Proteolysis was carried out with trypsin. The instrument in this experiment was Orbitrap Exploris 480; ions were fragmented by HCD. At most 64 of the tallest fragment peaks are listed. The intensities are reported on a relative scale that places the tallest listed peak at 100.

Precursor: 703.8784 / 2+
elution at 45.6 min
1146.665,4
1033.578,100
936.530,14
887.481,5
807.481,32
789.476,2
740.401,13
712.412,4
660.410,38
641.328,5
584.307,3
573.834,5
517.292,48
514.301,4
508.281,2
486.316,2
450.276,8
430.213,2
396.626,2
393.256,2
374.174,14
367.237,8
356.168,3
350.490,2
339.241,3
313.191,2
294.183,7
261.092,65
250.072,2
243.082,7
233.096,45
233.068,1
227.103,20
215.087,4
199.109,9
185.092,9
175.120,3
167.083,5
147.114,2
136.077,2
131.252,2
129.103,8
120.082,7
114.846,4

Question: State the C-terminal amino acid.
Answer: That is lysine (K).

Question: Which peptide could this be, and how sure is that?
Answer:
- EMIPEFPLGVFK, 99%

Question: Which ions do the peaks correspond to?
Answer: 120.08 -> imm(F), 129.10 -> y1-H2O, 147.11 -> y1, 199.11 -> internal PE-CO, 227.10 -> internal PE, 233.10 -> a2, 243.08 -> b2-H2O, 261.09 -> b2, 294.18 -> y2, 356.17 -> b3-H2O, 367.24 -> internal PLGV, 374.17 -> b3, 393.26 -> y3, 450.28 -> y4, 508.28 -> y9-H2O++, 517.29 -> y9++, 573.83 -> y10++, 660.41 -> y6, 807.48 -> y7, 936.53 -> y8, 1033.58 -> y9, 1146.67 -> y10